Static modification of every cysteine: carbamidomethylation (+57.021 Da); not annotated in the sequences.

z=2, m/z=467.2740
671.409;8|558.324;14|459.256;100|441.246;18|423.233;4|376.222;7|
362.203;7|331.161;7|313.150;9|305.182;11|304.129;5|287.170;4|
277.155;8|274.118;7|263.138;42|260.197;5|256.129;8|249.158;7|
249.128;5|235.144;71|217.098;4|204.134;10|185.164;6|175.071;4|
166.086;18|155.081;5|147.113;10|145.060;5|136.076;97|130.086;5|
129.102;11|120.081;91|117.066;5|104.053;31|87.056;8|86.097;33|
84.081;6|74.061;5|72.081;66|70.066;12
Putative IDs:
1. VYLVPGTGK, probability 0.99
Elemental formula: C44H72N10O12
Error: +0.4 ppm
Intensity explained: 74%
Bond coverage: 7 of 8
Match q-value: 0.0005
Stretches of unproven order: V1-Y2
Peak assignments:
459.256	y5
136.076	Y immonium
235.144	a2
72.081	V immonium
263.138	b2
86.097	L/I immonium
441.246	y5-H2O
558.324	y6
70.066	P immonium
305.182	y3
129.102	y1-H2O
204.134	y2
147.113	y1
313.150	internal PGTG
256.129	internal PGT
277.155	internal YL
671.409	y7
249.158	internal YL-CO
362.203	y4
376.222	b3
84.081	K-NH3 immonium
130.086	y1-NH3
74.061	T immonium
155.081	internal PG
287.170	y3-H2O

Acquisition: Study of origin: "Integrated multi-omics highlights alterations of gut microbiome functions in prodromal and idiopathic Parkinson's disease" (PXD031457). Sample details: organism: human gut metagenome; material: feces; clinical group: idiopathic REM sleep behaviour disorder. The protease here was trypsin. Mass spectrometer: Q Exactive HF.